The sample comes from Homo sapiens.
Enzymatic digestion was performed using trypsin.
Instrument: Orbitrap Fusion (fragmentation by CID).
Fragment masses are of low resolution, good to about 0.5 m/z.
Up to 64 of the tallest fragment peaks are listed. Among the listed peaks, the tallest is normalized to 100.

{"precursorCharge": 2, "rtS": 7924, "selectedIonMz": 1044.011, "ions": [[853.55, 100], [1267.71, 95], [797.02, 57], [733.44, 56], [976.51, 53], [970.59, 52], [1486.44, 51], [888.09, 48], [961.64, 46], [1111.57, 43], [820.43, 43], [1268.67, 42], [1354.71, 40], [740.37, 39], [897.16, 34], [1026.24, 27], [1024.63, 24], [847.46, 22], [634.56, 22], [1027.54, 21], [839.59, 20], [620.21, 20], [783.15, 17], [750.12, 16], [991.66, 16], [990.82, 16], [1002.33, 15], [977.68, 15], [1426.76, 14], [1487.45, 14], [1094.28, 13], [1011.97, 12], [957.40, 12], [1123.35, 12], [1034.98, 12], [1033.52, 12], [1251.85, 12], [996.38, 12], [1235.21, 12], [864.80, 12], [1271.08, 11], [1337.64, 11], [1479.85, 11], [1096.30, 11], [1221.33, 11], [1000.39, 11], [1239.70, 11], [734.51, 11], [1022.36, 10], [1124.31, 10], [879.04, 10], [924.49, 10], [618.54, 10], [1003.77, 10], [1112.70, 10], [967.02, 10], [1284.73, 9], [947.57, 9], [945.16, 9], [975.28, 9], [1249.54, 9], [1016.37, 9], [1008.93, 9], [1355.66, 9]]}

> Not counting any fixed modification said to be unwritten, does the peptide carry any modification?
Yes: a TMT 6/10/11-plex tag on the N-terminus.

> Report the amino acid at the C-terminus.
Glutamate, E.

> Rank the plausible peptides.
[TMT6plex]-TSSLDNEGPHPDLLSFE (very high, 99%)

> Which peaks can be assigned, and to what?
853.55  b14(2+)
1267.71  b10
797.02  b13(2+)
733.44  b5
976.51  b7
970.59  b16(2+)
1111.57  y10
820.43  y7
1268.67  b10 13C
1354.71  y12
740.37  b12(2+)
897.16  b15(2+)
847.46  b6
977.68  b7 13C
957.40  y8
1034.98  precursor-H2O(2+)
1033.52  b8
1337.64  y12-NH3
1479.85  b12
734.51  b5 13C
879.04  y16(2+)
618.54  b4
1112.70  y10 13C
1249.54  b10-H2O
1355.66  y12 13C

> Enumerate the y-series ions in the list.
y7, y8, y10, y12 and y16.

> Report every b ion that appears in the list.
b4, b5, b6, b7, b8, b10, b12, b13, b14, b15 and b16.

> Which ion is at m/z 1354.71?
The ion at m/z 1354.71 is y12, corresponding to the last 12 residues (NEGPHPDLLSFE), charge 1+.

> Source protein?
Uncharacterized protein C1orf226 (C1orf226, A1L170), residues 256 to 272.